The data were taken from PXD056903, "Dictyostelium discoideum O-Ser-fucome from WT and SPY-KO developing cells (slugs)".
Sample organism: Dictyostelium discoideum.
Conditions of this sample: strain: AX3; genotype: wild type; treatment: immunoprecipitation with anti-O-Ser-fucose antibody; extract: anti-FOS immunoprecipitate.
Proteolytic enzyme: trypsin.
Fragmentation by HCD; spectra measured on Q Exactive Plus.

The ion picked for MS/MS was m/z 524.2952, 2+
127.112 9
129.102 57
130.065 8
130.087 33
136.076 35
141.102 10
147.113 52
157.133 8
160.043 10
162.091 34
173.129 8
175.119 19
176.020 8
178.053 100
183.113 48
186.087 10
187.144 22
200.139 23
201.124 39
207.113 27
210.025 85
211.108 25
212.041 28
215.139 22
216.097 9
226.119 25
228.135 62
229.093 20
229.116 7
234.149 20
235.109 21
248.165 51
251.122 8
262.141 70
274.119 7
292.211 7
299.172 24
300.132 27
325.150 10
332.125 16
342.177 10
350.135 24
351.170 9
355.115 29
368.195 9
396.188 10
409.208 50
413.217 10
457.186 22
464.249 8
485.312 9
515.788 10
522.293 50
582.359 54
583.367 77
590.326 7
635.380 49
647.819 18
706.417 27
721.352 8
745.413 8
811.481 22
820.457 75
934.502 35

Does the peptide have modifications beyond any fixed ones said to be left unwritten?
No modifications to list.

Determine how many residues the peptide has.
9 residues long.

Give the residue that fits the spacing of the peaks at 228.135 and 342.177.
They sit 114.042 apart, and that matches asparagine (N) (residue mass 114.043).

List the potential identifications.
1. LNNAILFDK	99%

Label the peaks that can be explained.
{"129.102": "y1-H2O", "130.087": "y1-NH3", "147.113": "y1", "200.139": "a2", "211.108": "b2-NH3", "228.135": "b2", "262.141": "y2", "299.172": "int NAI", "300.132": "int NNA", "325.150": "b3-NH3", "342.177": "b3", "396.188": "b4-NH3", "409.208": "y3", "413.217": "b4", "515.788": "precursor-NH3²⁺", "522.293": "y4", "635.380": "y5", "706.417": "y6", "820.457": "y7", "934.502": "y8"}

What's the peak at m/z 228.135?
The ion observed at m/z 228.135 is b2. It represents the first 2 residues (LN), charge 1+.

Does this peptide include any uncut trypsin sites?
Missed sites: 0.

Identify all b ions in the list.
b2, b3 and b4.